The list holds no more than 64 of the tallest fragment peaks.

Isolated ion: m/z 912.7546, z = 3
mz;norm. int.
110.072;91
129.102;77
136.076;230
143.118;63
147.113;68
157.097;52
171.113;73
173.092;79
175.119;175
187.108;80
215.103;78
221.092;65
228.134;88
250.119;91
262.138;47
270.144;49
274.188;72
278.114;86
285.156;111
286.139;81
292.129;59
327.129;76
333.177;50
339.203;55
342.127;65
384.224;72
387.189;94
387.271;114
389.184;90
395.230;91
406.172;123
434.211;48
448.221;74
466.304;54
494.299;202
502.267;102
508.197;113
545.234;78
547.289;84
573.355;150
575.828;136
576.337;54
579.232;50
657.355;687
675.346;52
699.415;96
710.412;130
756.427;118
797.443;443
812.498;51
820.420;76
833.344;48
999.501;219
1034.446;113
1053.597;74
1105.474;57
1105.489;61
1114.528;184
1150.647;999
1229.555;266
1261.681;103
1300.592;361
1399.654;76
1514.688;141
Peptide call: YGSGSGQQSVTAVDVADDSN[Deamidated]SHWLVR - 0.98
Calculated mass: 2735.2423 Da
Intensity explained: 39%
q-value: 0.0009
Protein's organism: Spodoptera frugiperda
Neutral mass: 2735.242 Da
Explained peaks:
m/z 797.44: y6+
m/z 1300.59: y11+
m/z 1229.56: y10+
m/z 136.08: imm(Y)
m/z 999.50: y8+
m/z 1114.53: y9+
m/z 175.12: y1+
m/z 573.36: y4+
m/z 1514.69: y13+
m/z 710.41: y5+
m/z 387.27: y3+
m/z 1034.45: b11-H2O+
m/z 387.19: internal-TAVD
m/z 110.07: imm(H)
m/z 286.14: internal-AVD
m/z 1399.65: y12+
m/z 448.22: y7-NH3++
m/z 274.19: y2+
m/z 221.09: b2+
m/z 1105.49: b12-H2O+

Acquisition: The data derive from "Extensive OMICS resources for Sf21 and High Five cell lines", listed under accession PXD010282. Organisms in this study: Spodoptera frugiperda and Trichoplusia ni. The sample: strain: Sf21; material: cells; extract: tryptic peptides, high pH reversed-phase prefractionated; method: MaxQuant Andromeda peak list, HCD FTMS. Proteins were digested with trypsin. The software merged each recognised isotope cluster into one peak at charge 1.